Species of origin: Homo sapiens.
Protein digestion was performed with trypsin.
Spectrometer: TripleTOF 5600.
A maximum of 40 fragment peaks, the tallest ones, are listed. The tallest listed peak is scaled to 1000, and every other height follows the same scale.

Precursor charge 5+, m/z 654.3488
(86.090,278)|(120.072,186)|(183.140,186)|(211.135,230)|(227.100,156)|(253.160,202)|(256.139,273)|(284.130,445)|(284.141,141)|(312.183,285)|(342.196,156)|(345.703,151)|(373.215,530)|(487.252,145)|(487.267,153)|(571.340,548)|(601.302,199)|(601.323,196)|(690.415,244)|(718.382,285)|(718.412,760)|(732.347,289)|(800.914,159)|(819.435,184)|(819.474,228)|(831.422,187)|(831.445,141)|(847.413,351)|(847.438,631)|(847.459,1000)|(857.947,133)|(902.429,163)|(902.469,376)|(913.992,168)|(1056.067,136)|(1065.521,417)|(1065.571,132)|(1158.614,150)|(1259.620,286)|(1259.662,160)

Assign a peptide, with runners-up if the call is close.
1) IRFPGFEPLTPWILDLLGHYAVMNNPTR	99%

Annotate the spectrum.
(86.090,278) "none"|(120.072,186) "none"|(183.140,186) "none"|(211.135,230) "none"|(227.100,156) "none"|(253.160,202) "none"|(256.139,273) "none"|(284.130,445) "none"|(284.141,141) "PW internal"|(312.183,285) "none"|(342.196,156) "none"|(345.703,151) "none"|(373.215,530) "y3"|(487.252,145) "none"|(487.267,153) "y4"|(571.340,548) "b5"|(601.302,199) "y5"|(601.323,196) "none"|(690.415,244) "a6"|(718.382,285) "none"|(718.412,760) "b6"|(732.347,289) "y6"|(800.914,159) "y14++"|(819.435,184) "none"|(819.474,228) "none"|(831.422,187) "y7"|(831.445,141) "none"|(847.413,351) "none"|(847.438,631) "b7"|(847.459,1000) "none"|(857.947,133) "none"|(902.429,163) "none"|(902.469,376) "y8"|(913.992,168) "y16++"|(1056.067,136) "none"|(1065.521,417) "y9"|(1065.571,132) "none"|(1158.614,150) "b10"|(1259.620,286) "y11"|(1259.662,160) "b22-H2O++"

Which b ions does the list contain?
b5, b6, b7 and b10.

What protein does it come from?
Interleukin enhancer-binding factor 2 (ILF2, Q12905), residues 232 to 259.

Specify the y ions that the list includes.
y3, y4, y5, y6, y7, y8, y9, y11, y14 and y16.